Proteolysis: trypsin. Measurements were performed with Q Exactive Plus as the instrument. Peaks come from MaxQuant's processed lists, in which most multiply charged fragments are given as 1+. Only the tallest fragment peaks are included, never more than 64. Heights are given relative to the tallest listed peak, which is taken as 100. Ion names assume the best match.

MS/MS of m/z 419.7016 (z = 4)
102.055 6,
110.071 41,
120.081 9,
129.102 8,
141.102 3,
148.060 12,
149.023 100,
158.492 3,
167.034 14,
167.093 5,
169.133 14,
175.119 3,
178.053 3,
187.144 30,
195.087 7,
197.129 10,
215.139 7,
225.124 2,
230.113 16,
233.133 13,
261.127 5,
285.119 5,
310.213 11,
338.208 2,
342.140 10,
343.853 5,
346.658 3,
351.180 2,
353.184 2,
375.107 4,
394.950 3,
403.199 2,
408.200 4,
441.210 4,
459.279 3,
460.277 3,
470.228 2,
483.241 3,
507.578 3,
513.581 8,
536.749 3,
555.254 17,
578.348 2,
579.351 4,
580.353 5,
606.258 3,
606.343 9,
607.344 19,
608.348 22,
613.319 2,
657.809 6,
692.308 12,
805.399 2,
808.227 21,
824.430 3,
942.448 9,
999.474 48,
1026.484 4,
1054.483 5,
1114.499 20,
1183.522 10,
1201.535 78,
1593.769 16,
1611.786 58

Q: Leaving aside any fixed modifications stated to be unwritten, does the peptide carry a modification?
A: Yes, namely oxidation on M1.

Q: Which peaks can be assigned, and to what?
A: [(148.060, "y1 +E"), (285.119, "y2 +H"), (342.140, "y3 +G"), (441.210, "y4 +V"), (555.254, "y6 +GG"), (692.308, "y7 +H"), (346.658, "y7^2+"), (805.399, "y8 +L"), (403.199, "y8^2+"), (942.448, "y9 +H"), (999.474, "y10 +G"), (1114.499, "y11 +D"), (1201.535, "y12 +S"), (657.809, "y13^2+ +L"), (261.127, "b2 +M(ox)L"), (1183.522, "y12-H2O"), (197.129, "b2-CH4SO"), (613.319, "b6-CH4SO"), (233.133, "a2"), (351.180, "int(HGGV)"), (102.055, "imm. E"), (110.071, "imm. H")]

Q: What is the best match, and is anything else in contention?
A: M(ox)LTLSDGHLHGGVGHE
Confidence in the match: very high, 99%
Also possible: nothing close

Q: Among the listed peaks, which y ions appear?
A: y1, y2, y3, y4, y6, y7, y8, y9, y10, y11, y12 and y13.

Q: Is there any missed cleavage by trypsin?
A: Missed sites: 0.

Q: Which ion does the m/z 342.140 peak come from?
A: What appears at m/z 342.140 is y3, namely the last 3 residues (GHE), charge 1+.

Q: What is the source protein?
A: Cell division ATP-binding protein FtsE (ftsE, P0A9R9), residues 207 to 222.